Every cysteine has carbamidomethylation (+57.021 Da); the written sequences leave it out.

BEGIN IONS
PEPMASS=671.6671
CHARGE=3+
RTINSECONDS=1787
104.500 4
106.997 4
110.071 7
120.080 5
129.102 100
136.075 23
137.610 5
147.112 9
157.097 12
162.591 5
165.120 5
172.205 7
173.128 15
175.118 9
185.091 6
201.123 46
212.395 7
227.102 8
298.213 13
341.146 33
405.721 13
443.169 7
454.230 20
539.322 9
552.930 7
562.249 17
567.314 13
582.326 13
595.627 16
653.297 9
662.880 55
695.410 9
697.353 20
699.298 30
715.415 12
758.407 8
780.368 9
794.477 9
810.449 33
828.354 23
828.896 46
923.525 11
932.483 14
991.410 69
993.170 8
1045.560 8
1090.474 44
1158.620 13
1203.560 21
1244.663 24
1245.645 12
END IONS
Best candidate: DIKPENLLVYEHQDGS[Formyl]K
Chance of being right: 85%
Also possible: none close
PTMs: formylation on S16
Elemental formula: C88H137N23O31
Theoretical neutral mass: 2011.9851 Da
Mass error: -2.8 ppm
Share of listed intensity explained: 67%
Backbone bonds with an ion: 11 of 16
Source protein: Serine/threonine-protein kinase DCLK1 (DCLK1, O15075)
Position in protein: 511-527
Measured neutral mass: 2011.979 Da
Order not shown by the fragments: D1-I2, E5-N6, Q13-S16
Explained peaks: [(110.071, "imm. H"), (129.102, "y(1)-H2O"), (136.075, "imm. Y"), (147.112, "y(1)"), (201.123, "a(2)"), (227.102, "int. PE"), (341.146, "y(6)-H2O 2+"), (405.721, "b(7) 2+"), (454.230, "int. PENL"), (552.930, "y(14) 3+"), (562.249, "y(5)"), (567.314, "int. PENLL"), (595.627, "y(15) 3+"), (697.353, "b(6)"), (699.298, "y(6)"), (780.368, "y(13) 2+"), (810.449, "b(7)"), (828.354, "y(7)"), (828.896, "y(14) 2+"), (923.525, "b(8)"), (991.410, "y(8)"), (1090.474, "y(9)"), (1203.560, "y(10)")]

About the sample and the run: Sample species: Homo sapiens. The sample: strain: HEK293T; material: cell lysate immunoprecipitate; genotype: Flag-DCLK1 overexpression; extract: co-immunoprecipitation. Digestion of the proteins employed trypsin. The spectra come from Q Exactive Plus, and fragmentation was by HCD.